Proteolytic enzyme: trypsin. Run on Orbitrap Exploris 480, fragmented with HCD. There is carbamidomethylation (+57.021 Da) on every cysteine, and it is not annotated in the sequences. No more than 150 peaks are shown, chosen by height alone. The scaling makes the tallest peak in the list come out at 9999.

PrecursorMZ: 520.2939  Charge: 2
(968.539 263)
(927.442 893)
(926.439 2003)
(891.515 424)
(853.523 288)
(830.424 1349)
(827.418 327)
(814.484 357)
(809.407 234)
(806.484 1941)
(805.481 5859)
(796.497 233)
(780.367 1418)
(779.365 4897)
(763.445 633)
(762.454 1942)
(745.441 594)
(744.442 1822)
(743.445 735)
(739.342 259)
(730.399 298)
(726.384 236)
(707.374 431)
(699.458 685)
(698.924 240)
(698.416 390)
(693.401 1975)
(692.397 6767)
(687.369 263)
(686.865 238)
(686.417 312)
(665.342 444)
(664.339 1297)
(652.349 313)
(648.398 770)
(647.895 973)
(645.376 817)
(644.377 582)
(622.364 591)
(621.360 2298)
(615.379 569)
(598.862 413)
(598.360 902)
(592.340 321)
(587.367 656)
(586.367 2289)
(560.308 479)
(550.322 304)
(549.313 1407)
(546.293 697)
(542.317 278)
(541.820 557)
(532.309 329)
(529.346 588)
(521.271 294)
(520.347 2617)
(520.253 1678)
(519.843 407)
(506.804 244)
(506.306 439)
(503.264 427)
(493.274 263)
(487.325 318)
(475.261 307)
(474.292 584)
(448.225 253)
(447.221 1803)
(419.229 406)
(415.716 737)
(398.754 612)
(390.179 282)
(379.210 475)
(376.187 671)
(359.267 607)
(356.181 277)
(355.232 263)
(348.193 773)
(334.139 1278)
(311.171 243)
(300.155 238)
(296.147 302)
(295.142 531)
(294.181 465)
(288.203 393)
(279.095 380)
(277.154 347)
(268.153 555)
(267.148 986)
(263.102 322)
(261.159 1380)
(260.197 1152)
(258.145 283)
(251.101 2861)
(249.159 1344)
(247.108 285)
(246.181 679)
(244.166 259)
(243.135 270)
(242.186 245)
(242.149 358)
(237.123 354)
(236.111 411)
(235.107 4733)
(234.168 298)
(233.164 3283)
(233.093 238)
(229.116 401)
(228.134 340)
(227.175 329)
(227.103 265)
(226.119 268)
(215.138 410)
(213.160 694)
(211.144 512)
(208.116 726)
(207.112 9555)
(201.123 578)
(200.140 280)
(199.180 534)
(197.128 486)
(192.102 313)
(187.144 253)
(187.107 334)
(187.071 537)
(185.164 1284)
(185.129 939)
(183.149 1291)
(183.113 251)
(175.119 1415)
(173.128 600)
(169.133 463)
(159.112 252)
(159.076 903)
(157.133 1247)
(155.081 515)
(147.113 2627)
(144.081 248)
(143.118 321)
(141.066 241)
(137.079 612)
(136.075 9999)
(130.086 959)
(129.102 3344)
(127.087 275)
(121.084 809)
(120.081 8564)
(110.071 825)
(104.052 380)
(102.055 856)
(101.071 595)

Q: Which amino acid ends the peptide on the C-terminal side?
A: K, lysine.

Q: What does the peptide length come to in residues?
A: The peptide has 9 residues.

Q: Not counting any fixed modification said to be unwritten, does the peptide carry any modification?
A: No, there is none to report.

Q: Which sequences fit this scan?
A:
1. AYIAFDLVK [99%]

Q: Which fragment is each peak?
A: 147.113 [y1], 246.181 [y2], 359.267 [y3], 474.292 [y4], 621.360 [y5], 692.397 [y6], 805.481 [y7], 968.539 [y8], 235.107 [b2], 348.193 [b3], 419.229 [b4], 129.102 [y1-H2O], 130.086 [y1-NH3], 207.112 [a2], 157.133 [IA-CO internal], 185.129 [IA internal], 185.164 [LV-CO internal], 213.160 [LV internal], 249.159 [YI-CO internal], 263.102 [FD internal], 277.154 [YI internal], 334.139 [AFD internal], 447.221 [IAFD internal], 120.081 [imm. F], 136.075 [imm. Y], 121.084 [imm. F isotope], 137.079 [imm. Y isotope], 208.116 [a2 isotope], 236.111 [b2 isotope], 448.225 [IAFD internal isotope], 622.364 [y5 isotope], 693.401 [y6 isotope], 806.484 [y7 isotope]
Further peaks fit a co-eluting peptide: LFDDGLGFR (2+, m/z 520.26): 175.119 [y1], 261.159 [b2], 376.187 [b3], 379.210 [y3], 549.313 [y5], 664.339 [y6], 779.365 [y7], 926.439 [y8]